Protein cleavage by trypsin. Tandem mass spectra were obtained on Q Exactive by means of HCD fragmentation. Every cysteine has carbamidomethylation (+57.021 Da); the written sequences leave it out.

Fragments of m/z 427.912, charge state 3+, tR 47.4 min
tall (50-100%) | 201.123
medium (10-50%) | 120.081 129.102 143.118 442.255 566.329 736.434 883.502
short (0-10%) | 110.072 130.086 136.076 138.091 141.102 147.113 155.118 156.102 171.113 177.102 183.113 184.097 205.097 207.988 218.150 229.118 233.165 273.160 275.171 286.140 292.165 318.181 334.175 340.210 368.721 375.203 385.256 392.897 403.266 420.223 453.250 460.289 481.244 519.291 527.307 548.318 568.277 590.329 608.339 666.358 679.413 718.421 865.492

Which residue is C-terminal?
K, lysine.

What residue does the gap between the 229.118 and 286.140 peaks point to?
The step is 57.022; glycine (G) has residue mass 57.021 and matches it.

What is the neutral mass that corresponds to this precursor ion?
Evaluating 3 × (m/z − 1.00728) gives 1280.714 Da.

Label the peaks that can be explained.
y1 +K: 147.113
y2 +A: 218.150
y3 +G: 275.171
y3++: 138.091
y4 +K: 403.266
y5 +Y: 566.329
y6 +L: 679.413
y6++: 340.210
y7 +G: 736.434
y7++: 368.721
y8 +F: 883.502
y8++: 442.255
y10++ +GI: 527.307
b2 +DL: 229.118
b3 +G: 286.140
y1-H2O: 129.102
y1-NH3: 130.086
y4-H2O: 385.256
a2: 201.123
int. LG-CO: 143.118
int. LG: 171.113
int. FG-CO: 177.102
int. FG: 205.097
int. YK: 292.165
int. GIF: 318.181
int. GLY: 334.175
int. GIFG: 375.203
int. YKGA: 420.223
int. FGLY: 481.244
imm. F: 120.081
imm. Y: 136.076

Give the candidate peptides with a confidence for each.
- DLGIFGLYKGAK (prob. 99%)

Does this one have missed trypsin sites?
Count: 1. Location: after K9.

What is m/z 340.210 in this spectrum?
m/z: 340.210 | Ion: y6++ | Description: the last 6 residues (LYKGAK), charge 2+

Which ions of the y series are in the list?
y1, y2, y3, y4, y5, y6, y7, y8 and y10.